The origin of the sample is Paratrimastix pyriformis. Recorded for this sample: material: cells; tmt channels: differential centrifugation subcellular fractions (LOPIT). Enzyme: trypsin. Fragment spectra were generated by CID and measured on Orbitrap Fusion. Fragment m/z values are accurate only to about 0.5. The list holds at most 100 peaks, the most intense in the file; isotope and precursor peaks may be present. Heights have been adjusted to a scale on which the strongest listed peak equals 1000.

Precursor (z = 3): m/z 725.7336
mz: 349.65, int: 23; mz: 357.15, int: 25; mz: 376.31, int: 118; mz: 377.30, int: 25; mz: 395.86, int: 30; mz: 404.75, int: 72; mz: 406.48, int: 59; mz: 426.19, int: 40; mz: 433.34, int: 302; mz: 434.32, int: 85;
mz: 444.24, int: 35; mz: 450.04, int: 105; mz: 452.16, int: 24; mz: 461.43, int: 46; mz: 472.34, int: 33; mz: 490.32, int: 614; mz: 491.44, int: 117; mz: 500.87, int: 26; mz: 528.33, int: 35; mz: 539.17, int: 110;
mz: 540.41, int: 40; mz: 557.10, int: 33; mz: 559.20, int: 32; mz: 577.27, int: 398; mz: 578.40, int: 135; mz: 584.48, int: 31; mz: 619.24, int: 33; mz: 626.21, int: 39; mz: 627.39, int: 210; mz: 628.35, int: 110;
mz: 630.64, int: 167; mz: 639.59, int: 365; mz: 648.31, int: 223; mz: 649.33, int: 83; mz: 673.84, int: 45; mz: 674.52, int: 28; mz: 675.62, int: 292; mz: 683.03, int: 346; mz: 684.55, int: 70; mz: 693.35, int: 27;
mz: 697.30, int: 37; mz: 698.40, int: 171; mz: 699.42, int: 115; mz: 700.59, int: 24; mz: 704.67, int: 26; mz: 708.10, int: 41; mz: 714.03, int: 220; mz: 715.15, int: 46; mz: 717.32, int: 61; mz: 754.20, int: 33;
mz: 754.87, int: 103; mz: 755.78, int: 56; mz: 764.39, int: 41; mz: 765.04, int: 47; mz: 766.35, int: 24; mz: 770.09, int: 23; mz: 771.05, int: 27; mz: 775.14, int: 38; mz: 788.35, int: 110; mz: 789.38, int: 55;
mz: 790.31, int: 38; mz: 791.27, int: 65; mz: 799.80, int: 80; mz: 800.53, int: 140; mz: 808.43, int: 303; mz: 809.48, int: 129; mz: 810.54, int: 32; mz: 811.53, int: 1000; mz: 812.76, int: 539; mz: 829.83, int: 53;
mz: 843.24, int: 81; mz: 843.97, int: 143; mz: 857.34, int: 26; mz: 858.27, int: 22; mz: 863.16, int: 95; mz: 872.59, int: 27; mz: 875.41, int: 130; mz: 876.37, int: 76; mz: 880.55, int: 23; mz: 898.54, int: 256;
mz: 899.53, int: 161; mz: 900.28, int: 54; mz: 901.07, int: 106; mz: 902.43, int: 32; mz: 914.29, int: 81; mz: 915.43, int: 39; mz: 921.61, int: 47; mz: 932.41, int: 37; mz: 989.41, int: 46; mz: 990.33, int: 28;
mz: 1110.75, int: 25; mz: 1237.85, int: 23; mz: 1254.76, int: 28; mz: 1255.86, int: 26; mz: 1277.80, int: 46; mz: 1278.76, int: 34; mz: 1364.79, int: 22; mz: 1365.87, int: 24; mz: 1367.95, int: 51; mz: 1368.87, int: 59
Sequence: [+229.1629]-INAVAISPDGSLC[+57.0215]ASGGK[+229.1629]
Conf.: very high, 99%
Molecular formula: C87[13C]8H161N23[15N]2O30S | Monoisotopic mass: 2174.1771 Da | Error: +0.9 ppm | Intensity explained: 58% | Bonds covered: 13 of 17 | From protein: Guanine nucleotide-binding protein (PAPYR_234, A0ABQ8UVT2) | Location: 199-216 | Taxon: Paratrimastix pyriformis | Cleavage: one end was not made by the enzyme
Identified fragments: 376.31: y1, 377.30: y1 13C, 433.34: y2, 434.32: y2 13C, 472.34: y3-H2O, 490.32: y3, 491.44: y3 13C, 528.33: b3, 577.27: y4, 578.40: y4 13C, 627.39: b4, 628.35: b4 13C, 639.59: y11++, 648.31: y5, 649.33: y5 13C, 675.62: b12-H2O++, 683.03: y12++, 698.40: b5, 764.39: b13++, 808.43: y6, 809.48: y6 13C, 811.53: b6, 843.24: b15++, 863.16: b16-H2O++, 880.55: b7-H2O, 898.54: b7, 899.53: b7 13C, 921.61: y7, 1110.75: b9, 1254.76: b11, 1255.86: b11 13C, 1364.79: y12, 1365.87: y12 13C